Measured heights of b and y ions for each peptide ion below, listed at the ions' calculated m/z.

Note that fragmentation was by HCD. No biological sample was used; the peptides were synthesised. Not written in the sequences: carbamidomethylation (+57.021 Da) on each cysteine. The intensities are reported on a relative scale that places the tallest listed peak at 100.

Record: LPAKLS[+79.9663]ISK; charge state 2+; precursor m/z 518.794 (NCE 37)
(147.113,100) (y1)
(211.144,56) (b2)
(234.145,55) (y2)
(282.181,13) (b3)
(347.229,16) (y3)
(410.276,28) (b4)
(462.252,61) (y8(2+))
(514.227,9) (y4)
(755.406,66) (y6)
(923.496,15) (y8)

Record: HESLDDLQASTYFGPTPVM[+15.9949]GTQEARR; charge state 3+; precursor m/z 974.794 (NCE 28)
(175.119,9) (y1)
(267.109,100) (b2)
(354.141,12) (b3)
(402.257,3) (y3)
(467.225,6) (b4)
(580.796,3) (y10(2+))
(582.252,15) (b5)
(679.846,3) (y12(2+))
(697.279,18) (b6)
(708.357,6) (y13(2+))
(810.363,6) (b7)
(938.421,9) (b8)
(957.462,9) (y17(2+))
(992.981,12) (y18(2+))
(1009.458,6) (b9)
(1057.010,12) (y19(2+))
(1113.552,15) (y20(2+))
(1171.066,15) (y21(2+))
(1228.579,9) (y22(2+))
(1285.121,9) (y23(2+))
(1328.637,55) (y24(2+))
(1360.602,3) (b12)
(1393.159,18) (y25(2+))

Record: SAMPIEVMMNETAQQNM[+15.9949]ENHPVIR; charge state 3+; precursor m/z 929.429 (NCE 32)
(159.076,16) (b2)
(175.119,33) (y1)
(288.203,10) (y2)
(290.117,7) (b3)
(387.170,7) (b4)
(387.271,4) (y3)
(484.324,100) (y4)
(506.256,3) (y8(2+))
(621.383,20) (y5)
(726.854,6) (y12(2+))
(735.426,17) (y6)
(777.378,13) (y13(2+))
(841.899,6) (y14(2+))
(864.469,11) (y7)
(898.921,13) (y15(2+))
(964.441,20) (y16(2+))
(1029.961,27) (y17(2+))
(1079.495,21) (y18(2+))
(1125.547,14) (y9)
(1144.017,17) (y19(2+))
(1200.559,10) (y20(2+))
(1249.085,13) (y21(2+))
(1253.606,11) (y10)
(1381.664,10) (y11)
(1452.701,7) (y12)
(1553.749,7) (y13)

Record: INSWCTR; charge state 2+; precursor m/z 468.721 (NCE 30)
(175.119,9) (y1)
(228.134,21) (b2)
(276.167,8) (y2)
(315.166,5) (b3)
(355.158,1) (y5(2+))
(436.197,34) (y3)
(622.277,25) (y4)
(709.309,100) (y5)
(823.352,71) (y6)

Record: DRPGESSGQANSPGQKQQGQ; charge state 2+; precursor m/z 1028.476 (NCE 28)
(272.135,17) (b2)
(588.310,17) (y5)
(862.901,67) (b17(2+))
(870.443,67) (y8)
(914.396,17) (b9)
(926.930,67) (b18(2+))
(955.441,17) (b19(2+))
(957.475,17) (y9)
(970.962,100) (y19(2+))
(1099.476,17) (b11)
(1186.508,50) (b12)